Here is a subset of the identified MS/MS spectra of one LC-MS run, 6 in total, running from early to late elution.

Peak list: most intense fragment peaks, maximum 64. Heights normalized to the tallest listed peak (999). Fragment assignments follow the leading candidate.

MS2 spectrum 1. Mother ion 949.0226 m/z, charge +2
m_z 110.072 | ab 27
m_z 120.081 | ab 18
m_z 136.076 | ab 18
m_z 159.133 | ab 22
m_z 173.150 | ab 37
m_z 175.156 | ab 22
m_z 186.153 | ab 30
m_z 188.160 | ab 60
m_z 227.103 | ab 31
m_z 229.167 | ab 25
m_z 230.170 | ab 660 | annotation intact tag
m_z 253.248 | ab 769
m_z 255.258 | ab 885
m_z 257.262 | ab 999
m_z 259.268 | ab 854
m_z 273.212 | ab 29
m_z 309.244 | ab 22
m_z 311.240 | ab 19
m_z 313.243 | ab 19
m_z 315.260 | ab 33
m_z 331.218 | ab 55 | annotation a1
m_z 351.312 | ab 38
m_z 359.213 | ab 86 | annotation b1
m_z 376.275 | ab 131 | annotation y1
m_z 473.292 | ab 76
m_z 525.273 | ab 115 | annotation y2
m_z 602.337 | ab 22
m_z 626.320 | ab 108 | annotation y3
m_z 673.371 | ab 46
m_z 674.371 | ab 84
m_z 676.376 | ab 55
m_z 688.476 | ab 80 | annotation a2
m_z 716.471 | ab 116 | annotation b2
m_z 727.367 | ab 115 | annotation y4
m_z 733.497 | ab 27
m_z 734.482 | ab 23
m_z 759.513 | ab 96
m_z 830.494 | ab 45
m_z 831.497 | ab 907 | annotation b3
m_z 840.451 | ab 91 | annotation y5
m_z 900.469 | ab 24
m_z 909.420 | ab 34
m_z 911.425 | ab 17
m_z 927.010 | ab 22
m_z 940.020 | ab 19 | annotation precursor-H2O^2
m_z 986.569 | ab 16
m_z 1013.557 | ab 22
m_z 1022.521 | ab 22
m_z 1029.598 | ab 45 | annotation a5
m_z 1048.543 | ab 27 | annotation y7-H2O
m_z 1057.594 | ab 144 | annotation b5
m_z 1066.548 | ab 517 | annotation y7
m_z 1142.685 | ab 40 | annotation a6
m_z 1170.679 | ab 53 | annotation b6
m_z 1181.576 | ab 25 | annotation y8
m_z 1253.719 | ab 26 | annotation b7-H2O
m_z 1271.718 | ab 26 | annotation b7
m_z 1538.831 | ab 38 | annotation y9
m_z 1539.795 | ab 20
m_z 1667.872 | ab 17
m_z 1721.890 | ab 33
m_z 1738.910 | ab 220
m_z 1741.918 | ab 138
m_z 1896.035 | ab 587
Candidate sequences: {"[+229.1629]-EK[+229.1629]DPELTTC[+45.9877]K[+229.1629]": "90%"}
Species: Pisum sativum
Neutral mass: 1896.031 Da

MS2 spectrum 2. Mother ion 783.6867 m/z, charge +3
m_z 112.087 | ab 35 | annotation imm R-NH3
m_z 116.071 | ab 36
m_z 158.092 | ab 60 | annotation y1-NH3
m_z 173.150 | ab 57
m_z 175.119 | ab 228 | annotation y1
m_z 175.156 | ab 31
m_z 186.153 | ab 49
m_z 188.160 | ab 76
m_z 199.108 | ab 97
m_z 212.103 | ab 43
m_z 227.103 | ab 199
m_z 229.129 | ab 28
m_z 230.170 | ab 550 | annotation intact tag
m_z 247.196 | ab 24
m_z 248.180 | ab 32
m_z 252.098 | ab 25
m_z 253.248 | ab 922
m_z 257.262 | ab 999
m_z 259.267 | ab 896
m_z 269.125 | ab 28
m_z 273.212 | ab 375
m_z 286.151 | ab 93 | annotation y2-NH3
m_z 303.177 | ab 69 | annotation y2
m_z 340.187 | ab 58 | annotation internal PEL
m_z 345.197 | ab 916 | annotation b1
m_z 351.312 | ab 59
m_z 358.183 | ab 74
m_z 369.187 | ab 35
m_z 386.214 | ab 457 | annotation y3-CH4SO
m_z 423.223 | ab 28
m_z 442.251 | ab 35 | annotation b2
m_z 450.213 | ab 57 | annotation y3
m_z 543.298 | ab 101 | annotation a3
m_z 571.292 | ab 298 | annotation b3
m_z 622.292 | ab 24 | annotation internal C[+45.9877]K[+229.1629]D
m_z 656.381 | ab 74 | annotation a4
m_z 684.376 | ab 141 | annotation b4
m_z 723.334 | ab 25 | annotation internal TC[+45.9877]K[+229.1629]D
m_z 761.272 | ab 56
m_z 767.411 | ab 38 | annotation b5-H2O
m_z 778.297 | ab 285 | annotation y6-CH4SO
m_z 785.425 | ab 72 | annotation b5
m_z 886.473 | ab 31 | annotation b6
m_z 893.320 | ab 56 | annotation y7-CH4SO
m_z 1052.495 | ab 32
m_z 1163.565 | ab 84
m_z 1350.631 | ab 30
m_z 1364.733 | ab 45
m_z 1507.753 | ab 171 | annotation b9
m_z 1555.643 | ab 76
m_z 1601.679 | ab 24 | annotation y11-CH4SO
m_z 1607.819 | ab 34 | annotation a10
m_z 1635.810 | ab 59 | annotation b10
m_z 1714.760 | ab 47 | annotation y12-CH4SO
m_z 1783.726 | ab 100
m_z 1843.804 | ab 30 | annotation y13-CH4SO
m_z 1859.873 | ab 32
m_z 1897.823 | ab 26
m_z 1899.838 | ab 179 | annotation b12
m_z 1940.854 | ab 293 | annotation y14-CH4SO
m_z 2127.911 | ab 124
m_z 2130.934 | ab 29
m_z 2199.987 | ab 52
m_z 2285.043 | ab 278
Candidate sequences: {"[+229.1629]-DPELTTC[+45.9877]K[+229.1629]DQC[+45.9877]DM[+15.9949]QR": "90%"}
Species: Pisum sativum
Neutral mass: 2348.038 Da

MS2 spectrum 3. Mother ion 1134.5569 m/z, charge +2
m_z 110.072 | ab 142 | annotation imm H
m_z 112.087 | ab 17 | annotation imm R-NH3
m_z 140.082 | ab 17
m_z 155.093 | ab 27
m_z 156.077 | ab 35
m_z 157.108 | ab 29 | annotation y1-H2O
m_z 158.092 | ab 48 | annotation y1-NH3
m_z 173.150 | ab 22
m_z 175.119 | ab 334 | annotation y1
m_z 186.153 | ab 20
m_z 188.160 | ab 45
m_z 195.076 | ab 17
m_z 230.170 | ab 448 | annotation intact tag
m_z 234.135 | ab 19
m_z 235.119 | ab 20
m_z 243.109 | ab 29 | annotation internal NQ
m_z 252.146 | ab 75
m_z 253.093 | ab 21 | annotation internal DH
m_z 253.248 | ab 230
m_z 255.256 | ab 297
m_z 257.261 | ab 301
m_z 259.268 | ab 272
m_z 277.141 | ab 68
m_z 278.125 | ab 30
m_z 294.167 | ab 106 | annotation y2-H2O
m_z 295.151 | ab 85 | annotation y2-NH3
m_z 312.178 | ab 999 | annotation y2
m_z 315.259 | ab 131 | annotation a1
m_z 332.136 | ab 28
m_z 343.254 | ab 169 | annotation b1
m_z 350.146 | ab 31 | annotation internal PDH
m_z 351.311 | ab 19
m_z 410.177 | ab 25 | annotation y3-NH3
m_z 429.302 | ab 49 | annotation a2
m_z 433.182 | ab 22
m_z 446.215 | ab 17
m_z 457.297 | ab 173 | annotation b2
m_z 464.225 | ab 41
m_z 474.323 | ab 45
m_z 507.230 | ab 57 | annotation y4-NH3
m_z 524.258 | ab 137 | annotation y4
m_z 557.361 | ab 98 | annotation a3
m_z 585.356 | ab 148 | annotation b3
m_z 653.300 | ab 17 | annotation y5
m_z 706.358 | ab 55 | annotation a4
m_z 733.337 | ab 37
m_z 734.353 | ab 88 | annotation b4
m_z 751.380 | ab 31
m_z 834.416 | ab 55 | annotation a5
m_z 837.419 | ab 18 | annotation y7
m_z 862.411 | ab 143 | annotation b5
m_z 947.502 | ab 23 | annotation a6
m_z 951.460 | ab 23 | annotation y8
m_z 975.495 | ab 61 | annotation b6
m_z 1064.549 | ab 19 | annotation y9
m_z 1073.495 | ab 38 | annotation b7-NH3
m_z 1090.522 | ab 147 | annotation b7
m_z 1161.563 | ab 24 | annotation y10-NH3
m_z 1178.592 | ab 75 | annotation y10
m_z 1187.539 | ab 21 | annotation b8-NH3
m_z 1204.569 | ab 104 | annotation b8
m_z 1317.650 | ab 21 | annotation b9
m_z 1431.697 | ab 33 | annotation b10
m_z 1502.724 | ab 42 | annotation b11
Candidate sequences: {"[+229.1629]-LNQC[+45.9877]QLDNINALEPDHR": "90%"}
Neutral mass: 2267.099 Da

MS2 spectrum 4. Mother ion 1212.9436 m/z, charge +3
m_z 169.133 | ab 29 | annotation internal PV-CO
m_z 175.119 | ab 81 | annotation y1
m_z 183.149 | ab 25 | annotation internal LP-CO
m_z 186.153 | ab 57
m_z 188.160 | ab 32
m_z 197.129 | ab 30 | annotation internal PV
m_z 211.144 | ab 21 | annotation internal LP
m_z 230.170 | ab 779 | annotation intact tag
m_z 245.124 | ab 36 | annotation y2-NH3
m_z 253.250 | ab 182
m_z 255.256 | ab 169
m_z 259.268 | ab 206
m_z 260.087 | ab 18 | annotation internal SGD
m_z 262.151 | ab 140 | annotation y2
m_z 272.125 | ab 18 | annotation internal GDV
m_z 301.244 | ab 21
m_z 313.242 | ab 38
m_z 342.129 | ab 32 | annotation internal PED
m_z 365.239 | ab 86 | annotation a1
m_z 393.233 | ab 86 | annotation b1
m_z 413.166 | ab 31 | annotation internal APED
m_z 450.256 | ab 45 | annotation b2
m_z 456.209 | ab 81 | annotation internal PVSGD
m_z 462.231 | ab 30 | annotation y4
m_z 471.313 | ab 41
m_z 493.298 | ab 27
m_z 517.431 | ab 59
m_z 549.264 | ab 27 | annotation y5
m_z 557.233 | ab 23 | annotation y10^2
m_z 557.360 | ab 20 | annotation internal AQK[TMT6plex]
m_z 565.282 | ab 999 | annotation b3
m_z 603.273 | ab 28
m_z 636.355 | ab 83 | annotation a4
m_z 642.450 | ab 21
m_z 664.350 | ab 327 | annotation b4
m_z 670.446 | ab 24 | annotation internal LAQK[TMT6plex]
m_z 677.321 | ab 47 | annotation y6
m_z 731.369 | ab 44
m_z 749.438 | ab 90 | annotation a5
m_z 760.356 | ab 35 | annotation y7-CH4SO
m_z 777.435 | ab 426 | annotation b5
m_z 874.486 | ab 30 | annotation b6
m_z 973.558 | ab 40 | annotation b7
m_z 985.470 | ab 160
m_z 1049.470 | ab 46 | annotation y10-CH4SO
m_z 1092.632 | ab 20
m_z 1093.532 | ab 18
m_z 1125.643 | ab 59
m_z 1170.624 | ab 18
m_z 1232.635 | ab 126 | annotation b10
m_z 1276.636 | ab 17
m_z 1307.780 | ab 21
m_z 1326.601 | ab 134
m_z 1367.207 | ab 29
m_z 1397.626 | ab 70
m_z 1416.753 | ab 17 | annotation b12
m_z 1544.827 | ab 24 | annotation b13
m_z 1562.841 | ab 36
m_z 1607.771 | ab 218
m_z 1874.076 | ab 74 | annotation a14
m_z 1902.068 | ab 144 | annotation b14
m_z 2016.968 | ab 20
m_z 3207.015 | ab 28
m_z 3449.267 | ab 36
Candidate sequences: {"[TMT6plex]-YGDVLPVSGDLAQK[TMT6plex]PIAPEDAAM[Oxidation]M[Oxidation]QSAESR": "99%"}
PTMs: a TMT 6/10/11-plex tag on the N-terminus, a TMT 6/10/11-plex tag on K14, oxidation on M23 and oxidation on M24
Mass error: -3.5 ppm
Matched intensity: 70%
Bonds covered: 17 of 29
Species: Pisum sativum
Neutral mass: 3635.809 Da

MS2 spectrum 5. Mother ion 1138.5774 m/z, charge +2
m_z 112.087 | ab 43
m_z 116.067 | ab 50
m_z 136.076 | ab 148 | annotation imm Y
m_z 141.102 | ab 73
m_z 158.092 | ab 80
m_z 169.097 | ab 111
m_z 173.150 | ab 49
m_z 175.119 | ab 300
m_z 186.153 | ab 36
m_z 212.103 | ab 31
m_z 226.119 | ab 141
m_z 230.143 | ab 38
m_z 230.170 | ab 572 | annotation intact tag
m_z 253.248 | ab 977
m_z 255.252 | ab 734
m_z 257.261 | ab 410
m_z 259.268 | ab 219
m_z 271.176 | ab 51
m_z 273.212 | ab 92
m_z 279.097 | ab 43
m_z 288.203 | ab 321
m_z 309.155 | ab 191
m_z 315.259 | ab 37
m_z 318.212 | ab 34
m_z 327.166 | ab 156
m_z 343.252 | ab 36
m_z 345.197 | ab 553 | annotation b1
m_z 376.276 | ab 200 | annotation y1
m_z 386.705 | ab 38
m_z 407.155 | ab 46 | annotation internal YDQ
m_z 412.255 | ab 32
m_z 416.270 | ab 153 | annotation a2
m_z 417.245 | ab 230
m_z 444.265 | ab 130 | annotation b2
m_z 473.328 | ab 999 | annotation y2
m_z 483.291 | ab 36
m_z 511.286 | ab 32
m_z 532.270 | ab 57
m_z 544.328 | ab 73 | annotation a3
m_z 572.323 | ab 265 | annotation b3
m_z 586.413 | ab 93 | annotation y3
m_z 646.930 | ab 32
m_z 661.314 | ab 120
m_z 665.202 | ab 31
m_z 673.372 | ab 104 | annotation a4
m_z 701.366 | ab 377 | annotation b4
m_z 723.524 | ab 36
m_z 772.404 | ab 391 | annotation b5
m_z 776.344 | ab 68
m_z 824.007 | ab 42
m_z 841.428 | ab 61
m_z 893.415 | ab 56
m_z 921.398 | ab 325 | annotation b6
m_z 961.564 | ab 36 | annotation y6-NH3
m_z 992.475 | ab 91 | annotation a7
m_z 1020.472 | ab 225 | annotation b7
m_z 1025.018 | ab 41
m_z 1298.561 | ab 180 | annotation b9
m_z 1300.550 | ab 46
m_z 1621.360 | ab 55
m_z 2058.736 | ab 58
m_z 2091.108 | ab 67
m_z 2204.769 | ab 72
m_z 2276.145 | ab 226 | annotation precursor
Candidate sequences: {"[+229.1629]-DVQEAC[+45.9877]VYDQYTLPK[+229.1629]": "90%"}
Neutral mass: 2275.140 Da

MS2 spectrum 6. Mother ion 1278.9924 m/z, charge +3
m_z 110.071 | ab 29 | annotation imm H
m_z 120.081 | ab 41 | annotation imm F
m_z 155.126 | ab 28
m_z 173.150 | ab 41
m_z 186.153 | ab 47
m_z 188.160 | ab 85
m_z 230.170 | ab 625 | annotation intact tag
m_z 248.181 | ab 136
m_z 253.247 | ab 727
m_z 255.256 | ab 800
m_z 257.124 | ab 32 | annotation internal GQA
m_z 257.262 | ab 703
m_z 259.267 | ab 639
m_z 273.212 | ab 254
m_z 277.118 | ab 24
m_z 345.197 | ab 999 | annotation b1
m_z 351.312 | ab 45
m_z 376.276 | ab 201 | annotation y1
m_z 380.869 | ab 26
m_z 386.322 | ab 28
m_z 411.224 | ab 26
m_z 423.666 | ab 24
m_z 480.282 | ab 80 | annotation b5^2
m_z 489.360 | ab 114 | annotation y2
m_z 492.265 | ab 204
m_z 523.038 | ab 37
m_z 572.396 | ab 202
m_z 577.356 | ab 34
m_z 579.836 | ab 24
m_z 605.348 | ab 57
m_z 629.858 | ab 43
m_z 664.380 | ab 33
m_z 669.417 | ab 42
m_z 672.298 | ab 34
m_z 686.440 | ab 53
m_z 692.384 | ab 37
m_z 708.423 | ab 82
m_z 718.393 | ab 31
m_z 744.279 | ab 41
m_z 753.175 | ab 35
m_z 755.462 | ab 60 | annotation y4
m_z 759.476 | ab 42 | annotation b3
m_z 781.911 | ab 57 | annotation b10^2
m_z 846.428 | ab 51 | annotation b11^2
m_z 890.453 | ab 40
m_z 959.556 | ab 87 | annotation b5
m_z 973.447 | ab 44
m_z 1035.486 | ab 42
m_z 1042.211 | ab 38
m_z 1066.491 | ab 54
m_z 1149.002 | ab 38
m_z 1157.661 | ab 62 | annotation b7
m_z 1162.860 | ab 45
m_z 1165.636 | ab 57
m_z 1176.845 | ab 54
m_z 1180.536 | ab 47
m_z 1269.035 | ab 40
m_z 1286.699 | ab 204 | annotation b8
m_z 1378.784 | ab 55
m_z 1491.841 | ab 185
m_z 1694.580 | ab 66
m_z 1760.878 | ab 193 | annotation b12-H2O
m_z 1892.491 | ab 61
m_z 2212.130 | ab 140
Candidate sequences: {"[TMT6plex]-DK[TMT6plex]GAEPTEFEESVGQALFDLENTNHELK[TMT6plex]": "90%"}
PTMs: a TMT 6/10/11-plex tag on the N-terminus, a TMT 6/10/11-plex tag on K2 and a TMT 6/10/11-plex tag on K28
Mass error: -0.4 ppm
Matched intensity: 34%
Bonds covered: 10 of 27
Neutral mass: 3833.955 Da

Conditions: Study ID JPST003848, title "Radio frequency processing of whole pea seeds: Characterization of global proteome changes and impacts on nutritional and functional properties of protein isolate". The sample originates from Lathyrus oleraceus subsp. oleraceus. The proteins underwent trypsin digestion. MS instrument: Q Exactive.